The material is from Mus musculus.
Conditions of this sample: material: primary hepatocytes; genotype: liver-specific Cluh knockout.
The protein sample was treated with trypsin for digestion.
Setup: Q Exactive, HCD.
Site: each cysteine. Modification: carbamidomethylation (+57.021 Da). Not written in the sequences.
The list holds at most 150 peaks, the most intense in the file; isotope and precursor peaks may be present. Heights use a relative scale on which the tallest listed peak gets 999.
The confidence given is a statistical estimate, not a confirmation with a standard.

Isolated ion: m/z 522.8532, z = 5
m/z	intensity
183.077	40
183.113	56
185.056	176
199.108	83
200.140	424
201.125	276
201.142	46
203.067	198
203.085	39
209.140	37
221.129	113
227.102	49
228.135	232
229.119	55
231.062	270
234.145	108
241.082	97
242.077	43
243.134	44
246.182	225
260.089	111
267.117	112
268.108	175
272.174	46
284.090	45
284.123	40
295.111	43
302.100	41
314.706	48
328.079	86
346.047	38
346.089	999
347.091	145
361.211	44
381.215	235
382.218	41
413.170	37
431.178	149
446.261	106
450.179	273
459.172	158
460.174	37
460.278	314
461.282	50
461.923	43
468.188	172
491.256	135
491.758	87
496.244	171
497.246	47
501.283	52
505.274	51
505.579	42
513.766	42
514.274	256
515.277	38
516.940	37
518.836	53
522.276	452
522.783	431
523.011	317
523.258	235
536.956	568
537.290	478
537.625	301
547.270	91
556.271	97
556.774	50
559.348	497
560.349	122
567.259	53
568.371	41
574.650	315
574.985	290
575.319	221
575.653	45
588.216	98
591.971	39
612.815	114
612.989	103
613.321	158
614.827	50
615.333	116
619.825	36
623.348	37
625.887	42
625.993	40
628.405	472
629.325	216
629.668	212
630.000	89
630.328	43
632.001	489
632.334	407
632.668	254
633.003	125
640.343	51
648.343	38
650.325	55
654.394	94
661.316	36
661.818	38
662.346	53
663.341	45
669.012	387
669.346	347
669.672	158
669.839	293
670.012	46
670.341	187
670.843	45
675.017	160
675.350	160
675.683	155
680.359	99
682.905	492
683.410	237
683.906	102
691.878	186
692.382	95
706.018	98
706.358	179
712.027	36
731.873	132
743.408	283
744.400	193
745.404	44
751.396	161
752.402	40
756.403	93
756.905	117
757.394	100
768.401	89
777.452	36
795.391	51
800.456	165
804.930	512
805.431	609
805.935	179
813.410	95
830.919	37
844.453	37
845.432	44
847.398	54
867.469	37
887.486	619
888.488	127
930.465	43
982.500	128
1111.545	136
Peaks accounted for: 234.145 = y2 +SK, 381.215 = y3 +F, 496.244 = y4 +D, 623.348 = y11^2, 691.878 = y12^2 +H, 756.403 = y13^2 +E, 804.930 = y14^2 +P, 536.956 = y14^3, 574.650 = y15^3 +L, 612.989 = y16^3 +D, 632.001 = y17^3 +G, 675.017 = y18^3 +E, 231.062 = b2 +DD, 346.089 = b3 +D, 459.172 = b4 +I, 588.216 = b5 +E, 328.079 = b3-H2O, 203.067 = a2, 431.178 = a4, 284.090 = int(EGD-H2O), 302.100 = int(EGD), 347.091 = b3 iso1, 382.218 = y3 iso1, 460.174 = b4 iso1, 497.246 = y4 iso1, 537.290 = y14^3 iso1, 537.625 = y14^3 iso2, 574.985 = y15^3 iso1, 575.319 = y15^3 iso2, 575.653 = y15^3 iso3, 613.321 = y16^3 iso1, 632.334 = y17^3 iso1, 632.668 = y17^3 iso2, 633.003 = y17^3 iso3, 675.350 = y18^3 iso1, 675.683 = y18^3 iso2, 692.382 = y12^2 iso1, 756.905 = y13^2 iso1, 805.431 = y14^2 iso1, 805.935 = y14^2 iso2
Candidates, best first:
#1 DDDIEEGDLPEHKRPSAPIDFSK (firm, 98%)
Modifications: none | Formula: C112H172N30O42 | Theoretical neutral mass: 2609.2245 Da | Matched intensity: 39% | Bond coverage: 14 of 22 | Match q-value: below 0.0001 | Neutral mass: 2609.230 Da